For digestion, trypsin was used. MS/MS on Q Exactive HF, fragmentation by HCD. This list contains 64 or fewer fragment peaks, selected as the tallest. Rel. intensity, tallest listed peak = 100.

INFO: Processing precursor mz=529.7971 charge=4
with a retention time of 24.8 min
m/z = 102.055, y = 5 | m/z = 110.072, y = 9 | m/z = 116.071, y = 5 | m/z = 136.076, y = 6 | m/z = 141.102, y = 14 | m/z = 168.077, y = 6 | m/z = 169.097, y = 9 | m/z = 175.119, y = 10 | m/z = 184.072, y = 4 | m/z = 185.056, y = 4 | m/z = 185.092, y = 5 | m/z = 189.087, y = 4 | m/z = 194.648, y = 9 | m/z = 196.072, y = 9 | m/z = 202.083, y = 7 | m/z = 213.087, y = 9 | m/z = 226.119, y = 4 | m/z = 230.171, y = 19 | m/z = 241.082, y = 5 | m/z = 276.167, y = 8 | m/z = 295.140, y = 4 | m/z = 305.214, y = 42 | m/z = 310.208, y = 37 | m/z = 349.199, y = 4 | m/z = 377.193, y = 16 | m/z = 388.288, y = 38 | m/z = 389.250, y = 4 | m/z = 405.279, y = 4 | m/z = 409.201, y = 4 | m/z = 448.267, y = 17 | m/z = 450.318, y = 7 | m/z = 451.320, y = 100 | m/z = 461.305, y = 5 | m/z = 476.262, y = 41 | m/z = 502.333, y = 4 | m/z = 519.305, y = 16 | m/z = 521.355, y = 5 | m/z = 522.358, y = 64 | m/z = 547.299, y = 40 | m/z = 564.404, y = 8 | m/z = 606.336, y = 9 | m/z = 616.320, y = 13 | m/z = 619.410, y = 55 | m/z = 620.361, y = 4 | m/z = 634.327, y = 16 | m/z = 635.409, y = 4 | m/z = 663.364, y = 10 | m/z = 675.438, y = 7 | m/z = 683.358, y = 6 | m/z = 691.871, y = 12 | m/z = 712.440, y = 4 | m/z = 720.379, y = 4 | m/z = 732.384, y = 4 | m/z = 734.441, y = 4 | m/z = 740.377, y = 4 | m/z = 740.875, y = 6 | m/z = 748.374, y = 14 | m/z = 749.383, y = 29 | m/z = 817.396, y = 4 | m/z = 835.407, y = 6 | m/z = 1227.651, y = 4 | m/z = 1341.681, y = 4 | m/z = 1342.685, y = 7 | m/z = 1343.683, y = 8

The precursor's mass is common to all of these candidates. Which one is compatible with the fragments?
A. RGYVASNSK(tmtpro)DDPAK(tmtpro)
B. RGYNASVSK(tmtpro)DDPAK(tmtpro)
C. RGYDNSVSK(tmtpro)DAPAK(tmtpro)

A

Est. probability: 99%
Fragment assignments: 136.076 -> immonium Y | 141.102 -> int. PA-28 | 169.097 -> int. PA | 184.072 -> int. SN-18 | 185.092 -> int. DP-28 | 202.083 -> int. SN | 213.087 -> int. DP | 305.214 -> intact tag | 310.208 -> y3^2 | 349.199 -> a3 | 377.193 -> b3 | 409.201 -> b8-18^2 | 448.267 -> a4 | 451.320 -> y1 | 476.262 -> b4 | 519.305 -> a5 | 522.358 -> y2 | 547.299 -> b5 | 606.336 -> a6 | 616.320 -> b6-18 | 619.410 -> y3 | 634.327 -> b6 | 663.364 -> int. K(tmtpro)DD | 683.358 -> b10-17^2 | 691.871 -> b10^2 | 720.379 -> a7 | 734.441 -> y4 | 740.377 -> b11-18^2 | 740.875 -> b11-17^2 | 748.374 -> b7 | 749.383 -> b11^2 | 817.396 -> b8-18 | 835.407 -> b8